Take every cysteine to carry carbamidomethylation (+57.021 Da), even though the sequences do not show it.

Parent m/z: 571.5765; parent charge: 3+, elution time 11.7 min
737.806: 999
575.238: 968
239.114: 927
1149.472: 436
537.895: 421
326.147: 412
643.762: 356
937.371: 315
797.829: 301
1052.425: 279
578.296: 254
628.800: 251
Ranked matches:
#1 THSTHPDDEDNGPYK [99%]
Modifications: none | Monoisotopic mass: 1711.7074 Da | Backbone bonds with an ion: 7 of 14 | Source protein: DNA-directed RNA polymerase subunit (NEZAVI_LOCUS9542, A0A9P0HDB9) | Position in protein: 496-510 | Organism: Nezara viridula | Stretches of unproven order: D7-D10, N11-K15
Assigned peaks: 239.11 [b(2)], 326.15 [b(3)], 537.90 [y(14)+++], 575.24 [y(10)++], 578.30 [y(5)], 643.76 [y(11)++], 737.81 [y(13)++], 797.83 [y(14)-NH3++], 1052.43 [y(9)], 1149.47 [y(10)]

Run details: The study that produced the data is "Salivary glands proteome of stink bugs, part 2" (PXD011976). Source organism: Nezara viridula. Sample conditions: material: salivary glands; sex and stage: mature female; extract: soluble protein extract, trypsin digest. Proteins were proteolysed with trypsin. Tandem mass spectra were obtained on Q Exactive Plus.